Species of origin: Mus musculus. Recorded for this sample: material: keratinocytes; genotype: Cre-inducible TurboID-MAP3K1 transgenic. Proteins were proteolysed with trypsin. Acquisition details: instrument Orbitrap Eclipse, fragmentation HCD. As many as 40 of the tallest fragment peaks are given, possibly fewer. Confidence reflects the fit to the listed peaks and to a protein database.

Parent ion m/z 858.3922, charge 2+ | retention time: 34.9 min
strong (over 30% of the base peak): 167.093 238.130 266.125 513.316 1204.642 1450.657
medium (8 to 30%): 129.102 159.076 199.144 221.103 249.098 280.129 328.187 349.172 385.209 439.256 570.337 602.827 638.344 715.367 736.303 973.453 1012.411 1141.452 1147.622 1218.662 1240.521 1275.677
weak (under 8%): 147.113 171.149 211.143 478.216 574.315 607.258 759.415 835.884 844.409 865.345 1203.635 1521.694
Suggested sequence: H[+57.0215]APLVEFEEEESDK (confidence 45%) / [+57.0215]-HAPLVEFEEEESDK (confidence 40%)
Localization is not certain.
Source protein: Methylcrotonoyl-CoA carboxylase subunit alpha, mitochondrial (Mccc1, Q99MR8) | Position in protein: 704-717 | Taxon: Mus musculus | Observed mass: 1714.770 Da
Peak assignments, taking the likeliest candidate:
129.102 → y1-18
147.113 → y1
167.093 → a1
211.143 → internal PL
238.130 → a2
266.125 → b2
349.172 → y3
439.256 → internal PLVE
478.216 → y4
607.258 → y5
715.367 → internal PLVEFE
736.303 → y6
865.345 → y7
1012.411 → y8
1141.452 → y9
1240.521 → y10
1450.657 → y12
1521.694 → y13